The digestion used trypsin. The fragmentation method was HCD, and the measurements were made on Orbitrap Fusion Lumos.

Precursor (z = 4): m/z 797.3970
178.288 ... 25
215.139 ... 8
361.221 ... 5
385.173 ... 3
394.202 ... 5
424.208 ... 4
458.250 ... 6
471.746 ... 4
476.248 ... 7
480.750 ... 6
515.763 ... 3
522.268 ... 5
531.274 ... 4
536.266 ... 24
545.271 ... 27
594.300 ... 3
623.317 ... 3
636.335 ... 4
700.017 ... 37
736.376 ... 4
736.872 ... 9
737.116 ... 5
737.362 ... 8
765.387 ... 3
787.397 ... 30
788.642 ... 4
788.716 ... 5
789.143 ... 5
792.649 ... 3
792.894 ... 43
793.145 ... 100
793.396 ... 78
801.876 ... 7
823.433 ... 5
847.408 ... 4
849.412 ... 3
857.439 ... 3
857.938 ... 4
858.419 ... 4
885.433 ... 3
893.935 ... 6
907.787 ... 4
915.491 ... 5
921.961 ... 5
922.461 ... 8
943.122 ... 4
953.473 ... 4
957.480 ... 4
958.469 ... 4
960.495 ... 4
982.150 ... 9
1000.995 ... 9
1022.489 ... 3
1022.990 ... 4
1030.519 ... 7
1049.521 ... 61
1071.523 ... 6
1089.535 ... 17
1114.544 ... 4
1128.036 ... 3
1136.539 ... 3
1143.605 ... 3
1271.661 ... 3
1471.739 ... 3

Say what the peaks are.
y3 361.221 | y4 476.248 | y7 787.397 | y7(2+) 394.202 | y8 915.491 | y8(2+) 458.250 | y9 1030.519 | y9(2+) 515.763 | y10 1143.605 | y11 1271.661 | y11(2+) 636.335 | y13 1471.739 | y13(2+) 736.376 | y15(2+) 857.439 | y16(2+) 921.961 | y17(2+) 957.480 | y18(2+) 1000.995 | y19(2+) 1049.521 | y19(3+) 700.017 | y21(3+) 788.716 | y26(3+) 982.150 | b7 823.433 | b8 960.495 | b8(2+) 480.750 | b9 1089.535 | b9(2+) 545.271 | b14(2+) 801.876 | b15(2+) 858.419 | b16(2+) 893.935 | b18(2+) 1022.489 | b20(2+) 1136.539 | b8-18(2+) 471.746 | b9-18 1071.523 | b9-18(2+) 536.266 | b15-18(2+) 849.412 | b20-17(2+) 1128.036 | a2 215.139 | p-18(4+) 792.894 | p-17(4+) 793.145 | int. EPSA 385.173 | p-17(4+) isotope 793.396 | y15(2+) isotope 857.938 | y16(2+) isotope 922.461 | b18(2+) isotope 1022.990

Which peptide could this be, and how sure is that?
ELSHKLDHEPSAEEIAEQLDKPVDDVSR
Estimated probability: 99%

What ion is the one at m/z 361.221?
At m/z 361.221 the ion is y3, which denotes the last 3 residues (VSR), charge 1+.

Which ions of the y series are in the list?
y3, y4, y7, y8, y9, y10, y11, y13, y15, y16, y17, y18, y19, y21 and y26.

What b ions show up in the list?
b7, b8, b9, b14, b15, b16, b18 and b20.